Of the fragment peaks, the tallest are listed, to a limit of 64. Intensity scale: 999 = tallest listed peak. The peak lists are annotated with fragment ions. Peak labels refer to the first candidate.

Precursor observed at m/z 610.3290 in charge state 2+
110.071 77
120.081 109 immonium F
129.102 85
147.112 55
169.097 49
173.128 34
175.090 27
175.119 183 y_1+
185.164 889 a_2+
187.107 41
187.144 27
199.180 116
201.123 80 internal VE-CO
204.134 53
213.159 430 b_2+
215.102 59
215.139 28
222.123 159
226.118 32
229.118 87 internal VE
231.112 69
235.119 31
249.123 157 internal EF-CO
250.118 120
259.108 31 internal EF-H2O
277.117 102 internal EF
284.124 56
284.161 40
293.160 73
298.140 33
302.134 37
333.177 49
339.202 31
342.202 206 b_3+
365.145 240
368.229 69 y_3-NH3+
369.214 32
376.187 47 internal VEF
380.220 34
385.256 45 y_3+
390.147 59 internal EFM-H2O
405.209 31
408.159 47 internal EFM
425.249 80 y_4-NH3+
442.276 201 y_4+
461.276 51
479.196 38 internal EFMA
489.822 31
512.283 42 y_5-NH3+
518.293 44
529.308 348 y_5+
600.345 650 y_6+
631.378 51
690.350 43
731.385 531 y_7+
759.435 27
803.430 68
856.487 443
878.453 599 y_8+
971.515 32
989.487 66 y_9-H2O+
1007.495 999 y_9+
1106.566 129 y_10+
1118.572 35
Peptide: LVEFMASGPIR, 99%
Modified residues: none | Elemental formula: C55H90N14O15S | Precursor mass error: +0.3 ppm | Matched intensity: 71% | Backbone bonds with an ion: 9 of 10 | Organism: Homo sapiens | Neutral mass: 1218.643 Da

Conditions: The analysed material came from Homo sapiens. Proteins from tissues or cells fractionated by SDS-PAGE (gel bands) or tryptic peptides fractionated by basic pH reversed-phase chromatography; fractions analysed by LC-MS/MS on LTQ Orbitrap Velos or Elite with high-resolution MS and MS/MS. Recorded for this sample: clinical group: histologically normal; time: adult; material: B cells; extract: basic reversed-phase peptide fractionation; method: basic reversed-phase fractionation, LTQ Orbitrap Elite; fraction: 04. The protease used was trypsin. The technique used to fragment the peptides was HCD.